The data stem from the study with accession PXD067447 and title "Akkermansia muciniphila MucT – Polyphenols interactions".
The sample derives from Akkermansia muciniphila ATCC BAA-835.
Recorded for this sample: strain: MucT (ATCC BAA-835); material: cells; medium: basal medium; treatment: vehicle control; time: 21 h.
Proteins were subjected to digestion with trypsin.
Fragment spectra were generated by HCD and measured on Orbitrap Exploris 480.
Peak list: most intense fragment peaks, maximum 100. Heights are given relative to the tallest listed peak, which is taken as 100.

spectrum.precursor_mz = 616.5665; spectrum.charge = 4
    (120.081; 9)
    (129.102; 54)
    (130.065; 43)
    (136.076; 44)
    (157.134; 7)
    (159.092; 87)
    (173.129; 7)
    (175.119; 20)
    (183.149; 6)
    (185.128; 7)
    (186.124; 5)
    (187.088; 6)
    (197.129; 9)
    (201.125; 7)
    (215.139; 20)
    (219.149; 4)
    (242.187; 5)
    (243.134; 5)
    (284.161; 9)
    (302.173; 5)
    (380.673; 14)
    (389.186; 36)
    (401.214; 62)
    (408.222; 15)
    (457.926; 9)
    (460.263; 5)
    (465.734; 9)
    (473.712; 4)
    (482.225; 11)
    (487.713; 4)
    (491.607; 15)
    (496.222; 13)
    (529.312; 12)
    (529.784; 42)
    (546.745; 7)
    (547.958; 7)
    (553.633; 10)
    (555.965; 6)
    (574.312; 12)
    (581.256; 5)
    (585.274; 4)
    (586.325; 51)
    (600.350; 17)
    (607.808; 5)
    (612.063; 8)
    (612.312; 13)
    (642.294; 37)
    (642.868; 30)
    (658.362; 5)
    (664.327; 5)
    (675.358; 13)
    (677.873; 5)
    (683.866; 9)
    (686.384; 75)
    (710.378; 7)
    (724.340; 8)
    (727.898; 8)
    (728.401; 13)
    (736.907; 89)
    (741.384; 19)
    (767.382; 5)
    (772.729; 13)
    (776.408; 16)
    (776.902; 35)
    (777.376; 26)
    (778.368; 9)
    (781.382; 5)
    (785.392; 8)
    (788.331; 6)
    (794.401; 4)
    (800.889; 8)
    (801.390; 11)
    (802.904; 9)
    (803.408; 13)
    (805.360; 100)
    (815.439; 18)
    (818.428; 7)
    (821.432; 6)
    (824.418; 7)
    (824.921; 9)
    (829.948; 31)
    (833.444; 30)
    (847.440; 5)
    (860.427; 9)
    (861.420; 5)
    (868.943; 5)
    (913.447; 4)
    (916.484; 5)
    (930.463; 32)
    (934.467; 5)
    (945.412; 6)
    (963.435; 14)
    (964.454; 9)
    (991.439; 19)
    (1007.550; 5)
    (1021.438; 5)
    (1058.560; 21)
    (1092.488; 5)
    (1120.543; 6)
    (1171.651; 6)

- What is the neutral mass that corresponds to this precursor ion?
  2462.237 Da, calculated as (m/z − 1.00728) × 4.

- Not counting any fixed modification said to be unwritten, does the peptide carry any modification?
  No.

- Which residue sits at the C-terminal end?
  R (arginine).

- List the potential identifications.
  AQRDNGYWTSLLKDSQAKPER (high)

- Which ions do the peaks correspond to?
  136.076 = Imm-Y, 159.092 = Imm-W, 173.129 = internal SL-CO, 175.119 = y1, 201.125 = internal SL, 242.187 = internal LK, 284.161 = internal TSL-H2O, 302.173 = internal TSL, 401.214 = y3, 408.222 = y7++, 457.926 = y12+++, 465.734 = y8++, 487.713 = b8-NH3++, 491.607 = y13+++, 496.222 = b8++, 529.312 = y4, 529.784 = y9++, 546.745 = b9++, 553.633 = y14+++, 581.256 = b10-H2O++, 585.274 = b5, 586.325 = y10++, 600.350 = y5, 612.063 = precursor-H2O++++, 612.312 = precursor-NH3++++, 642.294 = b6, 642.868 = y11++, 677.873 = y12-NH3++, 686.384 = y12++, 727.898 = y13-H2O++, 728.401 = y6, 736.907 = y13++, 788.331 = b7-NH3, 805.360 = b7, 815.439 = y7, 821.432 = y14-NH3++, 829.948 = y14++, 913.447 = y8-NH3, 930.463 = y8, 991.439 = b8, 1058.560 = y9, 1092.488 = b9, 1171.651 = y10

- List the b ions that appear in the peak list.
  b5, b6, b7, b8 and b9.

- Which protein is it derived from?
  Peptidase M16 domain protein (Amuc_0576, B2UPD6), residues 850 to 870.